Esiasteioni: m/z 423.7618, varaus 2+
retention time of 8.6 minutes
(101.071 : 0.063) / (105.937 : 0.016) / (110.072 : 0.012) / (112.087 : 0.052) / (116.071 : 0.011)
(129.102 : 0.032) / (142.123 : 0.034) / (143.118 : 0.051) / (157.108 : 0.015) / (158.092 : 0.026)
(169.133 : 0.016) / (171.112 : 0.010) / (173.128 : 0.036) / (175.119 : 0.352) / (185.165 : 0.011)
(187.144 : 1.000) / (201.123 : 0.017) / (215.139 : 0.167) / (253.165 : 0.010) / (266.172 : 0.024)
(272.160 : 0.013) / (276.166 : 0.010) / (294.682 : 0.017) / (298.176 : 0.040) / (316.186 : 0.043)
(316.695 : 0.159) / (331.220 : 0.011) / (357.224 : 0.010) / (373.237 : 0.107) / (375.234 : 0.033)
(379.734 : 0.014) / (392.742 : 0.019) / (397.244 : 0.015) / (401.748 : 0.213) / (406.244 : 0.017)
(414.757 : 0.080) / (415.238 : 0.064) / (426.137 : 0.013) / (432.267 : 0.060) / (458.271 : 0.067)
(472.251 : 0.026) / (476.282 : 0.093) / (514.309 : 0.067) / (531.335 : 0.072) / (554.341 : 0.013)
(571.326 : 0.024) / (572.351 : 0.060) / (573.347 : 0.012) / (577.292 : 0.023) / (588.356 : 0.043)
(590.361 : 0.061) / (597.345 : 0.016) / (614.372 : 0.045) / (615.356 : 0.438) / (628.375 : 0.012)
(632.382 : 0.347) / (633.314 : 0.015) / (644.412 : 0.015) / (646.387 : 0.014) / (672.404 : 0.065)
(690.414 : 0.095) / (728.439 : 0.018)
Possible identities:
  TITVTRR | high, 99%
Formula: C35H67N13O11
Monoisotopic mass: 845.5083 Da
Mass error: +0.9 ppm
Explained intensity: 75%
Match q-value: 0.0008
Source protein: Neuroblast differentiation-associated protein AHNAK (AHNAK, Q09666)
Fragment matches: {"112.087": "imm. R-NH3", "157.108": "y1-H2O", "158.092": "y1-NH3", "173.128": "int. TV-CO", "175.119": "y1", "187.144": "a2", "201.123": "int. TV", "215.139": "b2", "266.172": "y4++", "298.176": "b3-H2O", "316.186": "b3", "316.695": "y5++", "331.220": "y2", "357.224": "int. VTR", "373.237": "y6++", "397.244": "b4-H2O", "414.757": "parent-H2O++", "415.238": "y3-NH3", "432.267": "y3", "458.271": "int. TVTR", "514.309": "y4-NH3", "531.335": "y4", "614.372": "y5-H2O", "615.356": "y5-NH3", "632.382": "y5", "644.412": "a6", "672.404": "b6", "728.439": "y6-NH3"}

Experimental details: The biological material was derived from Homo sapiens. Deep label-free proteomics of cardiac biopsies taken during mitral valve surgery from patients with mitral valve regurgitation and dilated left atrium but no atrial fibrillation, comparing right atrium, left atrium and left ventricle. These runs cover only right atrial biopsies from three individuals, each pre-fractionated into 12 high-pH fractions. Conditions of this sample: material: right atrium biopsy; clinical group: mitral valve regurgitation; fraction: 2. Protease: trypsin. Tandem mass spectra were obtained on Q Exactive by means of HCD fragmentation.